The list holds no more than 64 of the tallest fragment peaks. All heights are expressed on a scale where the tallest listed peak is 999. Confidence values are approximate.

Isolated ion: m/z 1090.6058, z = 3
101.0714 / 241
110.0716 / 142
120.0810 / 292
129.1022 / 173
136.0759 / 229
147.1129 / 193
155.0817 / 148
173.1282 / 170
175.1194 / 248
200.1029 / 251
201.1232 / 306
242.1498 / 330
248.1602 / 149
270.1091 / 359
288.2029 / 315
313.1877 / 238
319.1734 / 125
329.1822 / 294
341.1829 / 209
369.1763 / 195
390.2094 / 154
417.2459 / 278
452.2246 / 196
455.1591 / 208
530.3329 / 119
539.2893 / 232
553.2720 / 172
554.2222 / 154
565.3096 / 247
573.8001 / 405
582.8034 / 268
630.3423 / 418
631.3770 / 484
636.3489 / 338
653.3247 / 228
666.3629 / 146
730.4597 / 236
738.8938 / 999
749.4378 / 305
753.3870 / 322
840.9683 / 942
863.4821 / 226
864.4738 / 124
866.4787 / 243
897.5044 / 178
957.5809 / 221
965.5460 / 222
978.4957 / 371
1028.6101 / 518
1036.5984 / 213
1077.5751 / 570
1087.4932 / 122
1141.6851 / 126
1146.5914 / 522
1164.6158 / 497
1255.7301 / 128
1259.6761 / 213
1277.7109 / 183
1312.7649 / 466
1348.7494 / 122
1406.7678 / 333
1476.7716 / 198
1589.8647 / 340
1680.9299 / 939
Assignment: [+43.0058]-SLAHLALNDVSLQALPGDVGNLANLVTLELR [confident]
Calculated monoisotopic mass: 3268.7779 Da
Precursor error: +5.4 ppm
Bond coverage: 21 of 30
Peak labels: 101.0714: imm Q, 110.0716: imm H, 155.0817: internal-PG, 173.1282: internal-SL-CO, 175.1194: y1, 200.1029: internal-QA, 201.1232: internal-SL, 242.1498: internal-LQ, 270.1091: internal-PGD, 288.2029: y2, 313.1877: internal-LQA, 329.1822: internal-SLQ, 369.1763: internal-PGDV, 417.2459: y3, 452.2246: b4, 530.3329: y4, 539.2893: b10^2, 565.3096: b5, 573.8001: b11-H2O^2, 582.8034: b11^2, 630.3423: b12-H2O^2, 631.3770: y5, 636.3489: b6, 730.4597: y6, 738.8938: b14^2, 749.4378: b7, 840.9683: y16^2, 863.4821: b8, 897.5044: y17^2, 957.5809: y8, 978.4957: b9, 1028.6101: y9, 1077.5751: b10, 1141.6851: y10, 1146.5914: b11-H2O, 1164.6158: b11, 1255.7301: y11, 1259.6761: b12-H2O, 1312.7649: y12, 1476.7716: b14, 1589.8647: b15, 1680.9299: y16

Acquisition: Source organism: Homo sapiens. Proteolysis was carried out with trypsin. The peptide ions were fragmented by HCD.